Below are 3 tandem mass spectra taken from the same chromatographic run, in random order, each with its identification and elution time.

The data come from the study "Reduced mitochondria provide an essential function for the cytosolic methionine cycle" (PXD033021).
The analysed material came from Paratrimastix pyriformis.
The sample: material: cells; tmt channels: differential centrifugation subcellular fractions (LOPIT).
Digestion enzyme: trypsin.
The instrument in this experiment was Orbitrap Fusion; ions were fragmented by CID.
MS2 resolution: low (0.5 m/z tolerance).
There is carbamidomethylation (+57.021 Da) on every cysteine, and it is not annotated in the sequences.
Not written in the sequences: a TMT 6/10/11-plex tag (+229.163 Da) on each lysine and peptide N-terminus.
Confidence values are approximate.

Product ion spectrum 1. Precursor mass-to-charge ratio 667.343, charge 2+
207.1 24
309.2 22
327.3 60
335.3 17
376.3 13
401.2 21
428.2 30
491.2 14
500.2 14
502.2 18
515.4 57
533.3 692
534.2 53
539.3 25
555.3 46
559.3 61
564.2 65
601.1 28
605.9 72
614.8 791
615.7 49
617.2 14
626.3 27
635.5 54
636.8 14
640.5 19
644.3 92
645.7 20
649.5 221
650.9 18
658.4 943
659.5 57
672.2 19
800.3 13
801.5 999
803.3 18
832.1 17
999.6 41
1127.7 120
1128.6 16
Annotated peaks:
207.1  y2+
401.2  b2+
515.4  y5-H2O+
533.3  y5+
534.2  y5+ iso1
559.3  b4+
644.3  y6-H2O+
658.4  p-H2O++
801.5  b6+
999.6  b8+
1127.7  b9+
1128.6  b9+ iso1
Rank 1: GNTGLEPTQTS
Confidence: 0.99
RT: 65.0 min

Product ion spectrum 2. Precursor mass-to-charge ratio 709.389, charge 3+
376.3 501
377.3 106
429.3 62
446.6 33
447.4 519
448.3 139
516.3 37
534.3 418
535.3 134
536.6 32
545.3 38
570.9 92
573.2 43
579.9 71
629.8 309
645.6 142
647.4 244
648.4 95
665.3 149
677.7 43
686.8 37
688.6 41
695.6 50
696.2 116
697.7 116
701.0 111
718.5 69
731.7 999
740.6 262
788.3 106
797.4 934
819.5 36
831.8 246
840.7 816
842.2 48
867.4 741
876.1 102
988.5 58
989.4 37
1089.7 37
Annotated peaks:
376.3  y1+
377.3  y1+ iso1
447.4  y2+
448.3  y2+ iso1
516.3  y3-H2O+
534.3  y3+
535.3  y3+ iso1
579.9  b11-H2O++
645.6  b12-H2O++
647.4  y4+
648.4  y4+ iso1
718.5  y5+
731.7  b14-H2O++
740.6  b14++ or y13-NH3++
788.3  b7+ or b15-H2O++
797.4  b15++
819.5  y6+
840.7  b16++
876.1  b17++ or y17-H2O++
988.5  b9+
989.4  b9+ iso1
1089.7  b10+
Rank 1: QAGSGGTSLTSMTALSAK
Confidence: 0.99
RT: 97.1 min

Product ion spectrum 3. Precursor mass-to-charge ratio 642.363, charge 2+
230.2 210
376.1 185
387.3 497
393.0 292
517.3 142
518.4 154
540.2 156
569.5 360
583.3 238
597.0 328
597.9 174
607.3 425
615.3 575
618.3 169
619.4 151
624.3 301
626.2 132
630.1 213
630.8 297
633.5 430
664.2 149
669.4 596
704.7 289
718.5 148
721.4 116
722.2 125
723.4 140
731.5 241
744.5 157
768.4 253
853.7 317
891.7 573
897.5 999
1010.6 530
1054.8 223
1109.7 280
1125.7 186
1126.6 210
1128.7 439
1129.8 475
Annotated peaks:
387.3  y3+
540.2  b2+
615.3  y5+
633.5  p-H2O++
669.4  b3+
744.5  y6+
768.4  b4+
891.7  y7+
897.5  b5+
1010.6  b6+
1109.7  b7+
Rank 1: YFEVELVR
Confidence: 0.99
RT: 111.0 min